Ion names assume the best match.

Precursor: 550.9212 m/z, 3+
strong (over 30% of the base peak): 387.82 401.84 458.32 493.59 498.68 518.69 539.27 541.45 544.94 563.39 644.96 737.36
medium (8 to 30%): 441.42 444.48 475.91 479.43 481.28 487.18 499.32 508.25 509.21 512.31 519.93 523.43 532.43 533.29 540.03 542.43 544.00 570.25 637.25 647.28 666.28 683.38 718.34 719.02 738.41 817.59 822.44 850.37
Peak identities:
570.25,y4
683.38,y5 +L
498.68,y8++ +NQA
563.39,y9++ +E
644.96,y10++ +Y
718.34,y11++ +F
479.43,y11+++
541.45,b9++
637.25,b5-H2O
475.91,b8-H2O++
532.43,b9-H2O++
508.25,b4-H2O or y12+++
544.94,precursor-H2O+++
Assignment: QSFYENQALEHER
Conf.: 99%
Not ruled out: none close
Modified residues: none
Chemical formula: C71H103N21O25
Intensity explained: 39%
Bonds covered: 6 of 12
Protein's organism: Magallana gigas

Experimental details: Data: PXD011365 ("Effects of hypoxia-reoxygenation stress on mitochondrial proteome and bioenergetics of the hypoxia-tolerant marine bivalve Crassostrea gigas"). Organism(s): Magallana gigas. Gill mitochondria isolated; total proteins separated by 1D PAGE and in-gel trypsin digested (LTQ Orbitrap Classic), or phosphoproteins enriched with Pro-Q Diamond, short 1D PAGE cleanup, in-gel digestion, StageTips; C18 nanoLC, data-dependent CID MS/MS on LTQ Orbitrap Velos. Experimental condition: material: gill mitochondria; extract: phosphoprotein-enriched mitochondrial proteins. The proteins were cleaved with trypsin. The spectra were recorded with CID fragmentation. MS2 resolution: low (0.5 m/z tolerance).